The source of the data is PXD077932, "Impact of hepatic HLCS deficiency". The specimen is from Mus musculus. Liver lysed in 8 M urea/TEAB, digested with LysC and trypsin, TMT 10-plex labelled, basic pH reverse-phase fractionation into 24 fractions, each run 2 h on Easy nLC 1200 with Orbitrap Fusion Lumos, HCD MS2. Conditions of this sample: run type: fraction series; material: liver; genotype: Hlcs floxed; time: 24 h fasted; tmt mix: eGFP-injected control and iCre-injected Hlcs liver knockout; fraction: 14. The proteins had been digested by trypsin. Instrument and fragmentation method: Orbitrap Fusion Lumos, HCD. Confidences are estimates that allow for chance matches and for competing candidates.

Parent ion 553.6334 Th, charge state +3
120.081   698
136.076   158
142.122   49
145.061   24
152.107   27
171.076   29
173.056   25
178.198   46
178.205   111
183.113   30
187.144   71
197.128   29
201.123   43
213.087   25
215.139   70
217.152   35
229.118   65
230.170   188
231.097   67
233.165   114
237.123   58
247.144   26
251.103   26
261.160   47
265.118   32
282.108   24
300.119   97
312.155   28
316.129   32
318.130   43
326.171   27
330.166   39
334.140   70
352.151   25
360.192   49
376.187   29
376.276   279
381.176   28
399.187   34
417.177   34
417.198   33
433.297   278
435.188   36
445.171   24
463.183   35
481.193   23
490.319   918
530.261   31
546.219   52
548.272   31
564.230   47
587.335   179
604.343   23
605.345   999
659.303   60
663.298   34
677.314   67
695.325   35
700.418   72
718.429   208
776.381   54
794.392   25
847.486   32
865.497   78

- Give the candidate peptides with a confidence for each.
  1. LTYSTEVFLDGGK[+229.1629] - near certain, 99%

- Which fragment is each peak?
  y4 (605.345) | y3 (490.319) | imm F (120.081) | y1 (376.276) | y2 (433.297) | y5 (718.429) | cleaved tag (230.170) | y4-H2O (587.335) | imm Y (136.076) | int(FL-CO) (233.165) | int(STE-H2O) (300.119) | y6 (865.497) | y5-H2O (700.418) | a2 (187.144) | int(TYS-H2O) (334.140) | b2 (215.139) | int(TE) (231.097) | b6-H2O (677.314) | int(EV) (229.118) | int(TY-CO) (237.123) | b7-H2O (776.381) | b3-H2O (360.192) | int(FL) (261.160) | int(EV-CO) (201.123) | int(STE) (318.130) | int(TEV) (330.166) | b6 (695.325) | y2++ (217.152) | int(STEV) (417.198) | y6-H2O (847.486) | int(TY) (265.118) | b5-H2O (548.272) | int(EVF) (376.187) | b2-H2O (197.128) | int(TEV-H2O) (312.155) | int(VF) (247.144) | int(YS) (251.103) | int(TYS) (352.151) | b7 (794.392) | int(TE-H2O) (213.087) | int(DG) (173.056) | int(DG-CO) (145.061) | int(YSTE) (481.193)

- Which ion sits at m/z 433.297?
  m/z: 433.297 | Ion: y2 | Description: the last 2 residues (GK), charge 1+

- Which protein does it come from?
  Microsomal triglyceride transfer protein large subunit (Mttp, O08601), residues 36 to 48.

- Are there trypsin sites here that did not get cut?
  Count: 0.

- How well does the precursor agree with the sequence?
  Calculation gives m/z 553.6328, hence an error of +1.1 ppm.